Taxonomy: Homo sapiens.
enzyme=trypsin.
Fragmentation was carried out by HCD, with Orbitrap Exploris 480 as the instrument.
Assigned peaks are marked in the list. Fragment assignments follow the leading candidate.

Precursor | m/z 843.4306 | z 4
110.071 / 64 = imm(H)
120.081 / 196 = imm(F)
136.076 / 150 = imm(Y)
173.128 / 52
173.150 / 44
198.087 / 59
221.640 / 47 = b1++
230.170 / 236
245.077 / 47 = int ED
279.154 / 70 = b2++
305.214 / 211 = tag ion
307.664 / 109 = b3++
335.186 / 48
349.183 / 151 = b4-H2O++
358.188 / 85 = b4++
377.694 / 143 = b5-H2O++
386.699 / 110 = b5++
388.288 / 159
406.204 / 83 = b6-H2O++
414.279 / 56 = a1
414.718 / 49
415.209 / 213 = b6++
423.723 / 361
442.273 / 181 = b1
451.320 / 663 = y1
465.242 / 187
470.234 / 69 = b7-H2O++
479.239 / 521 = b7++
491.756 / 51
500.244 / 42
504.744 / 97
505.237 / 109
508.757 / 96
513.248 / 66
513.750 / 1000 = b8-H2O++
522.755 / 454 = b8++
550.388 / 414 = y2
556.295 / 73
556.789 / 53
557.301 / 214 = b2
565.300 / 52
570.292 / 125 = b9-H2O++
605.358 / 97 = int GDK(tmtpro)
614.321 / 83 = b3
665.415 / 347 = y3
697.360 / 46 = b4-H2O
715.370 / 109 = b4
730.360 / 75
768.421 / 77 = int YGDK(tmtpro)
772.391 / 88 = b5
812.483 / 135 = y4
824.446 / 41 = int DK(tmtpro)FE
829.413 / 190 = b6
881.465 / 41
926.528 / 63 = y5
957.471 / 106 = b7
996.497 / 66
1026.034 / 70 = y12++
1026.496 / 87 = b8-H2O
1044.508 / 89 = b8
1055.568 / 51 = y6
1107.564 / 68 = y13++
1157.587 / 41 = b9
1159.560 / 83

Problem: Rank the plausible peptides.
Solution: (tmtpro)-HDGTGGQSIYGDK(tmtpro)FEDENFDVK(tmtpro)
Confidence in the match: secure

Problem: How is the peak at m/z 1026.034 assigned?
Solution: The signal at m/z 1026.034 is annotated y12++: the last 12 residues (GDKFEDENFDVK), charge 2+.

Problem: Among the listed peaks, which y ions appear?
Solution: y1, y2, y3, y4, y5, y6, y12 and y13.

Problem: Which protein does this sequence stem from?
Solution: E3 SUMO-protein ligase RanBP2 (RANBP2, P49792), residues 3130 to 3151.

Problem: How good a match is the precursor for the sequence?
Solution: Error -0.1 ppm vs. calculated m/z 843.4307.